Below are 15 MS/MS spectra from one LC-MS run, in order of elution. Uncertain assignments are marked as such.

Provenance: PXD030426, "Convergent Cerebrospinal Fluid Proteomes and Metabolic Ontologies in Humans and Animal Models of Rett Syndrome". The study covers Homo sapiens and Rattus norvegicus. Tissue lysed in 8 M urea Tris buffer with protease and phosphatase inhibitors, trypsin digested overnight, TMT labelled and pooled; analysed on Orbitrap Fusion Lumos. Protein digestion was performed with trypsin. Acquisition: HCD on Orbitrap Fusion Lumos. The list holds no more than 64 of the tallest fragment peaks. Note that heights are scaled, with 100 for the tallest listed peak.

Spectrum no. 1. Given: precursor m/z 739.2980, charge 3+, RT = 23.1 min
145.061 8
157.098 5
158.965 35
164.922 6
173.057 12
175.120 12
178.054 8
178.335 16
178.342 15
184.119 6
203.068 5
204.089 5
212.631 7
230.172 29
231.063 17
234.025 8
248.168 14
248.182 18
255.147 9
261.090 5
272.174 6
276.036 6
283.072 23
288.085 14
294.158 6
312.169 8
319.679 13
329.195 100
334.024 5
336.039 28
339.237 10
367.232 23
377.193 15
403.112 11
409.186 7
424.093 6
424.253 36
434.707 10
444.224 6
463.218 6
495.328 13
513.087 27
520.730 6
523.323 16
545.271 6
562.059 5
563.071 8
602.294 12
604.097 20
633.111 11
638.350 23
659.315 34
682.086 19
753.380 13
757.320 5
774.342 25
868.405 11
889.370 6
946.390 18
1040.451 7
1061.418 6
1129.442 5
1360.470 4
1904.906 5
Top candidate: (tmt)-HGVDDDGDDDGDDGGTDGPR (prob. 99%)
Chemical formula: C82[13C]4H127N26[15N]O42
Matched intensity: 64%
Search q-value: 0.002
Protein match: SPARC-like protein 1 (SPARCL1, Q14515)
Residues: 335-354
Species: Homo sapiens
Specificity: one end was not made by the enzyme
Ions assigned: {"y1+": 175.120, "y2+": 272.174, "y3+": 329.195, "y4+": 444.224, "y5+": 545.271, "y6+": 602.294, "y7+": 659.315, "y8+": 774.342, "y9+": 889.370, "y10+": 946.390, "y11+": 1061.418, "b1+": 367.232, "b1++": 184.119, "b2+": 424.253, "b2++": 212.631, "b3+": 523.323, "b4+": 638.350, "b4++": 319.679, "b5+": 753.380, "b5++": 377.193, "b6+": 868.405, "b6++": 434.707, "b7++": 463.218, "b8+": 1040.451, "b8++": 520.730, "y2-NH3+": 255.147, "y3-NH3+": 312.169, "y8-NH3+": 757.320, "a1+": 339.237, "a3+": 495.328, "int. DG-CO": 145.061, "int. GV": 157.098, "int. DG": 173.057, "int. DD-CO": 203.068, "int. DD": 231.063, "int. DDG": 288.085, "int. DDDG": 403.112, "whole tag": 230.172}

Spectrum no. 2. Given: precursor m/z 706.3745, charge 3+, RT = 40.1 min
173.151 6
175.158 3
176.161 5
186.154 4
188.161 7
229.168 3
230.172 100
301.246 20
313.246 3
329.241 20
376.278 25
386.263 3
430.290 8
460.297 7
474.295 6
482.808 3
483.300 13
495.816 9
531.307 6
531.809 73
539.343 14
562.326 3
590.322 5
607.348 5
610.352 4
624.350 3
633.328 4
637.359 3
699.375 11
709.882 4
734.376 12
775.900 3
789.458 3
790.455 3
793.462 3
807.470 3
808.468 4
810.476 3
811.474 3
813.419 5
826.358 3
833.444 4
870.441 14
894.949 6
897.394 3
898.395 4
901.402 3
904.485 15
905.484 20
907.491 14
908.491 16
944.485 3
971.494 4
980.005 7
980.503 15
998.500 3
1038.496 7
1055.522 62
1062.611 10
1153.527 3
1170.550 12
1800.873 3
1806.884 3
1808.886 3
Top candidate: (tmt)-VTC(cam)K(tmt)N(deam)GQGNC(cam)YK(tmt) (prob. 99%)
Chemical formula: C81[13C]12H152N21[15N]3O27S2
Matched intensity: 65%
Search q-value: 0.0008
Protein match: Ribonuclease pancreatic (RNASE1, P07998)
Residues: 91-102
Species: Homo sapiens
Ions assigned: {"y1+": 376.278, "y2+": 539.343, "y3+": 699.375, "y4+": 813.419, "y5+": 870.441, "y6+": 998.500, "y7+": 1055.522, "y8+": 1170.550, "y11++": 894.949, "b1+": 329.241, "b2+": 430.290, "b3+": 590.322, "b4++": 474.295, "b5+": 1062.611, "b5++": 531.809, "b7++": 624.350, "b9++": 709.882, "y7-NH3+": 1038.496, "y8-NH3+": 1153.527, "a1+": 301.246, "a3+": 562.326, "int. C(cam)K(tmt)N(deam)": 633.328, "int. TC(cam)K(tmt)N(deam)": 734.376, "whole tag": 230.172}

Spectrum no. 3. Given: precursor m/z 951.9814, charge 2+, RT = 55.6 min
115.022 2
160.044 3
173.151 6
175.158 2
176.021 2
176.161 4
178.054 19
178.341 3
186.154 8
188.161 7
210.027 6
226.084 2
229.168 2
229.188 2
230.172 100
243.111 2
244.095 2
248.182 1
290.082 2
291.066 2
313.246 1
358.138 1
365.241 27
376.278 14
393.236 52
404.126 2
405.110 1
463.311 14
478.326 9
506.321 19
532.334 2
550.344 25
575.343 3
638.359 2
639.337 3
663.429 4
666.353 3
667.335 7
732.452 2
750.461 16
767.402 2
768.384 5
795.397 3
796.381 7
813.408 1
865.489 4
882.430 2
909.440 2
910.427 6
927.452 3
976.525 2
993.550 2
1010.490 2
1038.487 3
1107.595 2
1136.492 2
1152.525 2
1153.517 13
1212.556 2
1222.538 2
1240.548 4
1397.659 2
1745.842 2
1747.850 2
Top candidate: (tmt)-YIC(cam)EN(deam)QDSISSK(tmt) (prob. 55%) / something else (prob. 45%)
Ions assigned: {"y1+": 376.278, "y2+": 463.311, "y3+": 550.344, "y4+": 663.429, "y5+": 750.461, "y6+": 865.489, "y7+": 993.550, "y10+": 1397.659, "b1+": 393.236, "b2+": 506.321, "b3+": 666.353, "b4+": 795.397, "b5+": 910.427, "b6+": 1038.487, "b7+": 1153.517, "b8+": 1240.548, "y3-H2O+": 532.334, "y5-H2O+": 732.452, "y7-NH3+": 976.525, "b7-NH3+": 1136.492, "b8-H2O+": 1222.538, "a1+": 365.241, "a2+": 478.326, "a3+": 638.359, "a4+": 767.402, "a5+": 882.430, "a6+": 1010.490, "a8+": 1212.556, "int. N(deam)Q": 244.095, "int. C(cam)E": 290.082, "int. C(cam)EN(deam)": 405.110, "whole tag": 230.172}

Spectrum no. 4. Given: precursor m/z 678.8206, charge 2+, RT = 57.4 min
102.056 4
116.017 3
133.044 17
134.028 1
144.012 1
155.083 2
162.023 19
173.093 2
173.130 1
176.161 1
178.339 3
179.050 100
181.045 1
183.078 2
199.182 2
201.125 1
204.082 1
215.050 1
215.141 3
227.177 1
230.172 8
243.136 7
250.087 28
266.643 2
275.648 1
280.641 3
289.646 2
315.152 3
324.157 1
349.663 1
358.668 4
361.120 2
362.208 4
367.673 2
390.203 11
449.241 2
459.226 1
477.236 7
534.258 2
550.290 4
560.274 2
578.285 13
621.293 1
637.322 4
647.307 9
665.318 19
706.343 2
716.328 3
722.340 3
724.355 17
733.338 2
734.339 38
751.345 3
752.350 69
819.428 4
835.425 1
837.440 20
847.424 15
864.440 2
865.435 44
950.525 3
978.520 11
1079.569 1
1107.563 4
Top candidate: (tmt)-C(cam)STSSLLEAC(cam) (prob. 99%)
Chemical formula: C51[13C]4H94N13[15N]O21S2
Matched intensity: 85%
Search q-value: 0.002
Protein match: Serotransferrin (TF, P02787)
Residues: 684-693
Species: Homo sapiens
Specificity: one end was not made by the enzyme
Ions assigned: {"y1+": 179.050, "y2+": 250.087, "b1+": 390.203, "b2+": 477.236, "b3+": 578.285, "b4+": 665.318, "b5+": 752.350, "b6+": 865.435, "b7+": 978.520, "b8+": 1107.563, "y3-H2O+": 361.120, "b2-H2O+": 459.226, "b3-H2O+": 560.274, "b4-H2O+": 647.307, "b5-H2O+": 734.339, "b6-H2O+": 847.424, "a1+": 362.208, "a2+": 449.241, "a3+": 550.290, "a4+": 637.322, "a5+": 724.355, "a6+": 837.440, "a7+": 950.525, "a8+": 1079.569, "int. SL-CO": 173.130, "int. LL-CO": 199.182, "int. SL": 201.125, "int. LE-CO": 215.141, "int. LL": 227.177, "int. LE": 243.136, "immonium E": 102.056, "immonium C(cam)": 133.044, "whole tag": 230.172}

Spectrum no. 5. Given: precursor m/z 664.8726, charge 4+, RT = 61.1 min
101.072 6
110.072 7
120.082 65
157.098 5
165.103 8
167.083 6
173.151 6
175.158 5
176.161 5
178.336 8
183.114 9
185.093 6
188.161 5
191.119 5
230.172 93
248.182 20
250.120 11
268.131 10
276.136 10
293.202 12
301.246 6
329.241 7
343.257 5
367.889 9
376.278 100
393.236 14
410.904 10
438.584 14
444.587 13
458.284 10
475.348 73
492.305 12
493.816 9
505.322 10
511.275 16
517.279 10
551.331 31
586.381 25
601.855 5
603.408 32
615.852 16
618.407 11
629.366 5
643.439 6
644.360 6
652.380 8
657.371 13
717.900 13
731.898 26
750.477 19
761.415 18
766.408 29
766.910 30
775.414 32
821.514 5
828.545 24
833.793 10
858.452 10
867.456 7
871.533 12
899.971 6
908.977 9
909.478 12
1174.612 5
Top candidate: (tmt)-YVHK(tmt)DETMSPSTAFQVK(tmt) via the M+1 peak (prob. 90%)
Chemical formula: C111[13C]12H194N25[15N]3O34S
Matched intensity: 72%
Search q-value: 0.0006
Protein match: Contactin-1 (CNTN1, Q12860)
Residues: 767-783
Species: Homo sapiens
Ions assigned: {"y1+": 376.278, "y2+": 475.348, "y3+": 603.408, "y4+": 750.477, "y5+": 821.514, "b1+": 393.236, "b2+": 492.305, "b3+": 629.366, "b4++": 493.816, "b5++": 551.331, "b5+++": 367.889, "b6++": 615.852, "b6+++": 410.904, "b7+++": 444.587, "b8++": 731.898, "b9++": 775.414, "b9+++": 517.279, "b11++": 867.456, "y3-NH3+": 586.381, "b7-H2O++": 657.371, "b9-H2O++": 766.408, "b11-H2O++": 858.452, "b12-H2O++": 908.977, "int. SP-CO": 157.098, "int. SP-H2O": 167.083, "int. SP": 185.093, "int. FQ": 276.136, "immonium Q": 101.072, "immonium H": 110.072, "immonium F": 120.082, "whole tag": 230.172, "b9-H2O++ M+1": 766.910, "b12-H2O++ M+1": 909.478}

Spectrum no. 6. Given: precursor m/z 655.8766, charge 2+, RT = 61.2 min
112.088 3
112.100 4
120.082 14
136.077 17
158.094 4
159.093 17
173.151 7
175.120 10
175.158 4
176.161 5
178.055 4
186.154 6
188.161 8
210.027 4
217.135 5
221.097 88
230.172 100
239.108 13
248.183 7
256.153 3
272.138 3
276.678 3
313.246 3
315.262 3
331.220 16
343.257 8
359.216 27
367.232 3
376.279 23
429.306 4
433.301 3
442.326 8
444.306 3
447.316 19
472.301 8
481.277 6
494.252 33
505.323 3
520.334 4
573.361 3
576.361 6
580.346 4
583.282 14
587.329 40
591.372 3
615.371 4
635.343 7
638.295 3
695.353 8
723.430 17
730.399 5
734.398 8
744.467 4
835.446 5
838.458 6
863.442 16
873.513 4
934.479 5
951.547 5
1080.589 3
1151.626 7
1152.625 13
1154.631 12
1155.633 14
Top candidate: (tmt)-ELDFEAK(tmt) via the M+1 peak (prob. 99%)
Chemical formula: C54[13C]8H98N10[15N]2O18
Matched intensity: 45%
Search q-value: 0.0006
Ions assigned: {"y1+": 376.279, "y2+": 447.316, "y3+": 576.361, "y4+": 723.430, "y5+": 838.458, "y6+": 951.547, "b1+": 359.216, "b2+": 472.301, "b3+": 587.329, "b4+": 734.398, "b5+": 863.442, "b6+": 934.479, "y2-H2O+": 429.306, "a1+": 331.220, "a2+": 444.306, "a5+": 835.446, "immonium F": 120.082, "whole tag": 230.172}

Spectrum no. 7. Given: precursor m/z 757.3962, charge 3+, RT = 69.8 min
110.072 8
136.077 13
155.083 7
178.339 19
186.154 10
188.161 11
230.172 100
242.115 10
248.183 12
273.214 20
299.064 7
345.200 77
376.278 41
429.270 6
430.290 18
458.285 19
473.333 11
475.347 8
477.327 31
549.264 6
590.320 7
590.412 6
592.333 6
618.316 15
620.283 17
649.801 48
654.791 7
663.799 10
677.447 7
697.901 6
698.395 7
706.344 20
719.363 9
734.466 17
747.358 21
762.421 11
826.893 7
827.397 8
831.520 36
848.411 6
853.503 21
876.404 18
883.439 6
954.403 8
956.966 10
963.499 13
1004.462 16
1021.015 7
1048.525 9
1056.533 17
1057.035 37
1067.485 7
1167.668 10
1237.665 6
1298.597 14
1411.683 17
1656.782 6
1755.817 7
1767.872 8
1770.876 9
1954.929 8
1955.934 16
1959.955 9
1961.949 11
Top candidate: none found

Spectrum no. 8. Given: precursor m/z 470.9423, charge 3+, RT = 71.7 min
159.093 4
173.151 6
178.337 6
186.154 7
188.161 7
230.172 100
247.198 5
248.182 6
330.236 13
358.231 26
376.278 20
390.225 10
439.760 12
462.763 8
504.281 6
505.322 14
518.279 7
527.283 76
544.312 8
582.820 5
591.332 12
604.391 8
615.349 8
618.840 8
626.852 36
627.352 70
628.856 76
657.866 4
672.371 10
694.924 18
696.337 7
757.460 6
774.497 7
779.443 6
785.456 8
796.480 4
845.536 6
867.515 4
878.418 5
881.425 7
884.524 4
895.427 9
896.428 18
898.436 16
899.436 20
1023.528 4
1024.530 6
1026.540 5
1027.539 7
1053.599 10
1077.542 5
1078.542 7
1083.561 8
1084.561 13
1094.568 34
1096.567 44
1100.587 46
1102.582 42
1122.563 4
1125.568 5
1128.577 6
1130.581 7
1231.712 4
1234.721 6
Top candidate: (tmt)-QWAGLVEK(tmt) with a sodium ion in place of a proton (+21.982 Da) (unlocalised) (prob. 90%)
Protein match: Apolipoprotein E (APOE, P02649)
Residues: 293-300
Species: Homo sapiens
Ions assigned: {"y1+": 376.278, "y5+": 796.480, "y6+": 867.515, "y7+": 1053.599, "b1+": 358.231, "b2+": 544.312, "b3+": 615.349, "b4+": 672.371, "b5+": 785.456, "b6+": 884.524, "b2-NH3+": 527.283, "a1+": 330.236, "a5+": 757.460, "immonium W": 159.093, "whole tag": 230.172}

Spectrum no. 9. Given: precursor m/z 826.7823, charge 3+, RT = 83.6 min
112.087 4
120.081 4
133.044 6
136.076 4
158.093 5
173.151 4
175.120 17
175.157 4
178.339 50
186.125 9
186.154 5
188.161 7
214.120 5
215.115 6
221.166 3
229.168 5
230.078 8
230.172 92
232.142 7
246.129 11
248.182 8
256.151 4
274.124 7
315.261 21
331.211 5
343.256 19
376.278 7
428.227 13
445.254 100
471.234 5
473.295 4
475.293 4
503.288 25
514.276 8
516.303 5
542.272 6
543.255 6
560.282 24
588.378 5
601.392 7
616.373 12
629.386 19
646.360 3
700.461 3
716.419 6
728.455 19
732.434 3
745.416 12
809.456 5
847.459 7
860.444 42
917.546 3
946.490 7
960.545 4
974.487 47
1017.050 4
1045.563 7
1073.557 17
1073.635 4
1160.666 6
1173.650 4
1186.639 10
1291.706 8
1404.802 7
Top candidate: (tmt)-IC(cam)LEDNVLMSGVK(tmt)N(deam)NVGR via the M+1 peak (prob. 90%)
Chemical formula: C99[13C]8H183N27[15N]2O33S2
Matched intensity: 78%
Ions assigned: {"y1+": 175.120, "y2+": 232.142, "y3+": 331.211, "y4+": 445.254, "y5+": 560.282, "y6+": 917.546, "y8+": 1073.635, "y9+": 1160.666, "y10+": 1291.706, "y10++": 646.360, "y11+": 1404.802, "y13++": 809.456, "b1+": 343.256, "b2+": 503.288, "b3+": 616.373, "b4+": 745.416, "b5+": 860.444, "b6+": 974.487, "b7+": 1073.557, "b8+": 1186.639, "b14++": 1017.050, "y1-NH3+": 158.093, "y2-NH3+": 215.115, "y4-NH3+": 428.227, "y5-NH3+": 543.255, "a1+": 315.261, "a2+": 475.293, "a3+": 588.378, "a6+": 946.490, "a7+": 1045.563, "int. NV-CO": 186.125, "int. NV": 214.120, "int. DN": 230.078, "int. C(cam)L-CO": 246.129, "int. C(cam)L": 274.124, "int. K(tmt)N(deam)": 473.295, "int. SGVK(tmt)": 601.392, "int. GVK(tmt)N(deam)": 629.386, "immonium R-NH3": 112.087, "immonium C(cam)": 133.044, "whole tag": 230.172}

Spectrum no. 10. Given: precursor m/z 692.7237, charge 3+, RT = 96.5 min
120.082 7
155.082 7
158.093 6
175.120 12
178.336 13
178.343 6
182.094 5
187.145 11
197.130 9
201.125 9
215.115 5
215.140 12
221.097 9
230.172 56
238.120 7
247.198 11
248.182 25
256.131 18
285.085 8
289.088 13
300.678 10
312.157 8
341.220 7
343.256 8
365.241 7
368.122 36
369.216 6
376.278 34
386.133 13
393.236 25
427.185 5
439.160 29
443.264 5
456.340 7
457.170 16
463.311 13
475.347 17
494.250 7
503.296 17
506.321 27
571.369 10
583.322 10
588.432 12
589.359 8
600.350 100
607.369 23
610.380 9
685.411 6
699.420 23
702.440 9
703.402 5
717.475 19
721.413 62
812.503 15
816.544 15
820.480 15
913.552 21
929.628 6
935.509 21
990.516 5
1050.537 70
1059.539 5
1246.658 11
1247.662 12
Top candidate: (tmt)-YLTNVDDITLVPGTLGR (prob. 99%)
Chemical formula: C90[13C]4H155N22[15N]O29
Matched intensity: 61%
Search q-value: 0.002
Specificity: one end was not made by the enzyme
Ions assigned: {"y1+": 175.120, "y5+": 503.296, "y6+": 600.350, "y6++": 300.678, "y7+": 699.420, "y8+": 812.503, "y9+": 913.552, "b1+": 393.236, "b2+": 506.321, "b3+": 607.369, "b4+": 721.413, "b5+": 820.480, "b6+": 935.509, "b7+": 1050.537, "y1-NH3+": 158.093, "y2-NH3+": 215.115, "y6-NH3+": 583.322, "b3-H2O+": 589.359, "b4-H2O+": 703.402, "b9-H2O+": 1246.658, "a1+": 365.241, "int. PG": 155.082, "int. LT-CO": 187.145, "int. VP": 197.130, "int. LT": 215.140, "int. PGT-H2O": 238.120, "int. PGT": 256.131, "int. PGTL": 369.216, "whole tag": 230.172, "b9-H2O+ M+1": 1247.662}

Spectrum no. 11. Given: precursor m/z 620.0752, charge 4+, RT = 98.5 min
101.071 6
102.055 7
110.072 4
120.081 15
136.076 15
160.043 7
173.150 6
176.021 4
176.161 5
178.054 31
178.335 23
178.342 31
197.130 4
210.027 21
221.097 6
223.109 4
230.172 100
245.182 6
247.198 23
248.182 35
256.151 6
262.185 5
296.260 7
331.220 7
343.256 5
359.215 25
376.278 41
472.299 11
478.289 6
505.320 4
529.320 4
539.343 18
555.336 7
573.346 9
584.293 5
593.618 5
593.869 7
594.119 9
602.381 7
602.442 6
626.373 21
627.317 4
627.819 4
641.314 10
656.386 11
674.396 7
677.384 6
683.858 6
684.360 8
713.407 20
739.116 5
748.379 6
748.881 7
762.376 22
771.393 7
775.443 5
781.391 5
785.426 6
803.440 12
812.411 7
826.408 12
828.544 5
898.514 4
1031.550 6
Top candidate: (tmt)-ELTTEIDNNIEQISSYK(tmt) with a sodium ion in place of a proton (+21.982 Da); the site is not settled (prob. 90%)
Protein match: Keratin, type I cytoskeletal 10 (KRT10, P13645)
Residues: 346-362
Species: Homo sapiens
Ions assigned: {"y1+": 376.278, "y2+": 539.343, "y3+": 626.373, "y4+": 713.407, "y11++": 781.391, "b1+": 359.215, "b2+": 472.299, "b3+": 573.346, "b4+": 674.396, "b5+": 803.440, "b3-H2O+": 555.336, "b4-H2O+": 656.386, "b5-H2O+": 785.426, "b6-H2O+": 898.514, "a1+": 331.220, "a5+": 775.443, "immonium Q": 101.071, "immonium E": 102.055, "immonium Y": 136.076, "whole tag": 230.172}

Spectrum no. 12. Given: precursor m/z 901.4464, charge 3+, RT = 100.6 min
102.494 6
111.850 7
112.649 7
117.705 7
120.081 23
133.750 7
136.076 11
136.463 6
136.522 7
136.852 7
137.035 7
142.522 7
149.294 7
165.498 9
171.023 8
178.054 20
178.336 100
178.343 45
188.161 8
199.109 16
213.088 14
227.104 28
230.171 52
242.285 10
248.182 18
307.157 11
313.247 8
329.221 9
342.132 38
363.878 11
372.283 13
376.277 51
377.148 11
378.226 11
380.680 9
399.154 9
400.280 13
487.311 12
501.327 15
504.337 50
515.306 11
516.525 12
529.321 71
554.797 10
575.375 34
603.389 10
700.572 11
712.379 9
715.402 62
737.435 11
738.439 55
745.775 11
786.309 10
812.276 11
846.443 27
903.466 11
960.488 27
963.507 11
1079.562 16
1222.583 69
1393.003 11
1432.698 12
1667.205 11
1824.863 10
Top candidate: (tmt)-GLEWMGGFDPEDGETIYAQK(tmt) via the M+1 peak (prob. 99%)
Chemical formula: C116[13C]8H183N25[15N]2O38S
Matched intensity: 58%
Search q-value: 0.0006
Protein match: Immunoglobulin heavy variable 1-24 (IGHV1-24, A0A0C4DH33)
Residues: 63-82
Species: Homo sapiens
Ions assigned: {"y1+": 376.277, "y2+": 504.337, "y3+": 575.375, "y4+": 738.439, "b2+": 400.280, "b3+": 529.321, "b4+": 715.402, "b5+": 846.443, "b6+": 903.466, "b7+": 960.488, "b9+": 1222.583, "y2-NH3+": 487.311, "a2+": 372.283, "a3+": 501.327, "int. PE-CO": 199.109, "int. DP": 213.088, "int. PE": 227.104, "int. DPE": 342.132, "int. GGFD": 377.148, "int. PEDG": 399.154, "immonium F": 120.081, "immonium Y": 136.076, "whole tag": 230.171}

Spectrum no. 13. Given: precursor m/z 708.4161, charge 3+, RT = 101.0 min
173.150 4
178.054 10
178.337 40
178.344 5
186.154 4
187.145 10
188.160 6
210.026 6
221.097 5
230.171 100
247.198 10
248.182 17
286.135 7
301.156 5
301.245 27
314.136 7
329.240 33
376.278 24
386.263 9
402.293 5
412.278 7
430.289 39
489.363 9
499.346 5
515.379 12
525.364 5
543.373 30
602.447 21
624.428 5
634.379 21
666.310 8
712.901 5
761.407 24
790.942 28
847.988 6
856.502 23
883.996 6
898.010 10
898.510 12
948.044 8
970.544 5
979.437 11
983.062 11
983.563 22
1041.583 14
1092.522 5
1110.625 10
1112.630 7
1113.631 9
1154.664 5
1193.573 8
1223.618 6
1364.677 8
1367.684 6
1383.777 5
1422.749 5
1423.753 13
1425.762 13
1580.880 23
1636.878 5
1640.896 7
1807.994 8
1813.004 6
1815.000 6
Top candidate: (tmt)-VTIPTDLIASSGDIIK(tmt) plus a sodium ion in place of a proton (+21.982 Da), site not determined (prob. 90%)
Protein match: Dystroglycan 1 (DAG1, Q14118)
Residues: 80-95
Species: Homo sapiens
Ions assigned: {"y1+": 376.278, "y2+": 489.363, "y3+": 602.447, "y7+": 970.544, "y8+": 1041.583, "y9+": 1154.664, "y10++": 634.379, "y13+": 1580.880, "y13++": 790.942, "y15++": 898.010, "b1+": 329.240, "b2+": 430.289, "b3+": 543.373, "b6+": 856.502, "b2-H2O+": 412.278, "b3-H2O+": 525.364, "a1+": 301.245, "a2+": 402.293, "a3+": 515.379, "int. PTD": 314.136, "whole tag": 230.171, "y15++ M+1": 898.510}

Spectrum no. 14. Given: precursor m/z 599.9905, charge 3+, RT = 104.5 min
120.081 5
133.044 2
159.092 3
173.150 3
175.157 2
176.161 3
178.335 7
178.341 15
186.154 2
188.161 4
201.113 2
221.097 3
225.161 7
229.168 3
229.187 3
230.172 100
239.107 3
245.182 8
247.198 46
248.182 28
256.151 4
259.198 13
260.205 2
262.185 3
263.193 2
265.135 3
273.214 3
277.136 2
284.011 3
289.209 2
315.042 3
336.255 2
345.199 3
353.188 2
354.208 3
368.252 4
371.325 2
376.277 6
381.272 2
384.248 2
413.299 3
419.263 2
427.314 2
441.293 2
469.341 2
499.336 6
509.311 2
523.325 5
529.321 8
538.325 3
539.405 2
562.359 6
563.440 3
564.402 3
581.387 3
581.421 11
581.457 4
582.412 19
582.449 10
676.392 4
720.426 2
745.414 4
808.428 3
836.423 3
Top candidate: (tmt)-N(deam)ALFC(cam)LESAWK(tmt) (prob. 75%) / something else (prob. 25%)
Ions assigned: {"y1+": 376.277, "y2+": 562.359, "y4+": 720.426, "b1+": 345.199, "b3+": 529.321, "b4+": 676.392, "b5+": 836.423, "a5+": 808.428, "immonium F": 120.081, "immonium C(cam)": 133.044, "immonium W": 159.092, "whole tag": 230.172}

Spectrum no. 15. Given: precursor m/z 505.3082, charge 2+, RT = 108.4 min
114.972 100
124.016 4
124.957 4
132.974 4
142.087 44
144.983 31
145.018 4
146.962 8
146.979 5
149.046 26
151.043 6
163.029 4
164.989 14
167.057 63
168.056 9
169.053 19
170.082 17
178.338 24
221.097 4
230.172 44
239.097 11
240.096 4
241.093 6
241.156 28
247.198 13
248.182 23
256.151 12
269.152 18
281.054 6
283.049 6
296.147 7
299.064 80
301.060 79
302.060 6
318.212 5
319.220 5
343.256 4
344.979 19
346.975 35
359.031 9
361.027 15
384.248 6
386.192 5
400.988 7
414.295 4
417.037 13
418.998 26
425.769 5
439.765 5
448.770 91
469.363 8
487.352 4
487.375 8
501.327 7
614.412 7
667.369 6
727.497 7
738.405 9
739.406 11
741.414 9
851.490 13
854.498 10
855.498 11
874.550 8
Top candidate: (tmt)-LASLIEI and a sodium ion in place of a proton (+21.982 Da), position not fixed by the fragments (prob. 15%) / (tmt)-LASLLEL with a sodium ion in place of a proton (+21.982 Da) (unlocalised) (prob. 15%) / (tmt)-IASLLEI and a sodium ion in place of a proton (+21.982 Da), position not fixed by the fragments (prob. 15%) / something else (prob. 55%)
The I/L forms fit the peaks equally well.
Ions assigned, taking the likeliest candidate: {"y6+": 667.369, "b1+": 343.256, "b2+": 414.295, "b3+": 501.327, "b4+": 614.412, "b5+": 727.497, "whole tag": 230.172}